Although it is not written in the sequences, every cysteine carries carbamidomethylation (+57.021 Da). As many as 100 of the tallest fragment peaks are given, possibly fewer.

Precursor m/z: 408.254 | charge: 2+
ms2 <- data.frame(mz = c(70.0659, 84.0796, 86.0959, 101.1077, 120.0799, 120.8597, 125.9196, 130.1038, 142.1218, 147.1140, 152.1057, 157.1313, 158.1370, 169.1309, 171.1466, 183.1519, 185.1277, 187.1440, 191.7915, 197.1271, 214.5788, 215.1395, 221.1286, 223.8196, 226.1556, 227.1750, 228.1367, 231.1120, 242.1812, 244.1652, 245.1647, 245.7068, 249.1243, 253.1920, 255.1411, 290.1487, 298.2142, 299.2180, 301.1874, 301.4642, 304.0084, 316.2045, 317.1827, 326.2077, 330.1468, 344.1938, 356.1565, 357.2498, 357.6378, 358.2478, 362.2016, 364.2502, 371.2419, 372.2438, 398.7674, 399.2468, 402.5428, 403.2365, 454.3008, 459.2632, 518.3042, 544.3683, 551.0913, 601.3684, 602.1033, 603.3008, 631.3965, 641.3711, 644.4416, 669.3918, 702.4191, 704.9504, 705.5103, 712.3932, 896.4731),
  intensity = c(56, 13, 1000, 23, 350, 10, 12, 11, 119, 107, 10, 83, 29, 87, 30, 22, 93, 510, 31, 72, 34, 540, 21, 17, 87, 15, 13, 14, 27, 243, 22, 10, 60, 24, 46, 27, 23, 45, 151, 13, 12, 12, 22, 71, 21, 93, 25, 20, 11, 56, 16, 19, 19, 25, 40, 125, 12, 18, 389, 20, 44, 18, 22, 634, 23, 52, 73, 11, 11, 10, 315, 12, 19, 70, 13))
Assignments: 147.1140 [y1]; 244.1652 [y2]; 357.2498 [y3]; 454.3008 [y4]; 601.3684 [y5]; 301.1874 [y5++]; 702.4191 [y6]; 215.1395 [b2]; 362.2016 [b3]; 459.2632 [b4]; 669.3918 [b6]; 226.1556 [y2-H2O]; 197.1271 [b2-H2O]; 344.1938 [b3-H2O]; 187.1440 [a2]; 399.2468 [prec-H2O++]; 221.1286 [internal TF-CO]; 231.1120 [internal TF-H2O]; 249.1243 [internal TF]; 70.0659 [immonium P]; 84.0796 [immonium K-NH3]; 86.0959 [immonium L/I]; 101.1077 [immonium K]; 120.0799 [immonium F]
Peptide: LTFPLPK
Conf.: 0.99
Other possibilities: none
Modifications: none
Elemental formula: C41H66N8O9
Calculated monoisotopic mass: 814.4953 Da
Backbone bonds with an ion: 6 of 6
Source protein: Coiled-coil domain containing 136 (CCDC136, F6QKD5)
Protein positions: 638-644
Observed mass: 814.493 Da
Residues whose order the peaks leave open: none

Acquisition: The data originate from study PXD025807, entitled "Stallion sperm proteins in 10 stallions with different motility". Species of origin: Equus caballus. Experimental condition: material: spermatozoa; method: reversed-phase UHPLC, positive ESI, Q-TOF, auto MS/MS, label-free. Protease used: trypsin. Method used for fragmentation: CID.